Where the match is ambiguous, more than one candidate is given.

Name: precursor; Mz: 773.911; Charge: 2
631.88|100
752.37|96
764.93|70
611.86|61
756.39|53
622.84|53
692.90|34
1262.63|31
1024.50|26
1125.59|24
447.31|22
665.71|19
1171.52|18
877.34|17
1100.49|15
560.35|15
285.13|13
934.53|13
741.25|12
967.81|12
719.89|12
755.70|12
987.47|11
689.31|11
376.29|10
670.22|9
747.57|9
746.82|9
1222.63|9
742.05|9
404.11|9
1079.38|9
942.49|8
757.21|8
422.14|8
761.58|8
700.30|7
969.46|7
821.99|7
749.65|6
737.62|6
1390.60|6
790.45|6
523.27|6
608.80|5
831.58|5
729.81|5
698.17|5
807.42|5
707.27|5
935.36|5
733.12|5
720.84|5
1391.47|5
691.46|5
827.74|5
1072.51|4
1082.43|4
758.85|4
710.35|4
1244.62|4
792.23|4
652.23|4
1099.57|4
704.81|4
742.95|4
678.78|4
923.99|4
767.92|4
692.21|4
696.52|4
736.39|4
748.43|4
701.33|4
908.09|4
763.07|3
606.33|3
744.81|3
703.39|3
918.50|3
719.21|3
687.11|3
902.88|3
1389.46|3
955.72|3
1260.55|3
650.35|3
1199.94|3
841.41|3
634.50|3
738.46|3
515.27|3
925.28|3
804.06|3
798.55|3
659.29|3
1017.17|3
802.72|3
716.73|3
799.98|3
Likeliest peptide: FHHTFSTEIAK(+229.16)
Certainty: 99%
Modified residues: a TMT 6/10/11-plex tag on K11; Explained intensity: 45%; Backbone bonds with an ion: 10 of 10; From protein: Protein disulfide-isomerase A4 (PDIA4, P13667); Residues the ladder does not order: none
Matched peaks: y1 376.29, y2 447.31, y3 560.35, y4 689.31, y5 790.45, y6 877.34, y7 1024.50, y8 1125.59, y9 1262.63, y9(2+) 631.88, y10(2+) 700.30, b2 285.13, b3 422.14, b4 523.27, b5 670.22, b8 987.47, b9 1100.49, b10 1171.52, y9-H2O 1244.62, y9-H2O(2+) 622.84, b3-H2O 404.11, b5-H2O 652.23, b8-H2O 969.46, b9-H2O 1082.43, a9 1072.51, precursor-H2O(2+) 764.93

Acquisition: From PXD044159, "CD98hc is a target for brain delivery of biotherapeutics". The analysed material came from Homo sapiens. The digesting enzyme was trypsin. Peptides were fragmented with CID and the spectra were recorded on Orbitrap Fusion. MS2 resolution: low (0.5 m/z tolerance).